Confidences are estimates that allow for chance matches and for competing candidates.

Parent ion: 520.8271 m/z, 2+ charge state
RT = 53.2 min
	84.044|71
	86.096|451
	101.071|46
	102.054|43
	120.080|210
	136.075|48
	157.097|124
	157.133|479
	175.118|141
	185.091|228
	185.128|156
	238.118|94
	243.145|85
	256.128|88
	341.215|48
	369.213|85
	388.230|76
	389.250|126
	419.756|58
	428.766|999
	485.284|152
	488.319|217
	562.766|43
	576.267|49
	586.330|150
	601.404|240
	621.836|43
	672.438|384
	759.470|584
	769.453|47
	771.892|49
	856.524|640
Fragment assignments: y1 +R 175.118; y3 +TL 389.250; y4 +V 488.319; y5 +L 601.404; y6 +A 672.438; y7 +S 759.470; y8 +P 856.524; y8 2+ 428.766; b2 +AL 185.128; b4 +PS 369.213; y8-H2O 2+ 419.756; a2 157.133; int. PS-CO 157.097; int. PS 185.091; int. PSA-H2O 238.118; int. PSA 256.128; imm L/I 86.096
Possible identities: {"ALPSALVTLR": 0.99}
Mods: none
Cleavages seen: 7 of 9
Measured neutral mass: 1039.640 Da

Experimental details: Species sampled: Arabidopsis thaliana. Peptides were generated by digestion with trypsin. The mass spectrometer used was Orbitrap Eclipse, with HCD as the fragmentation method.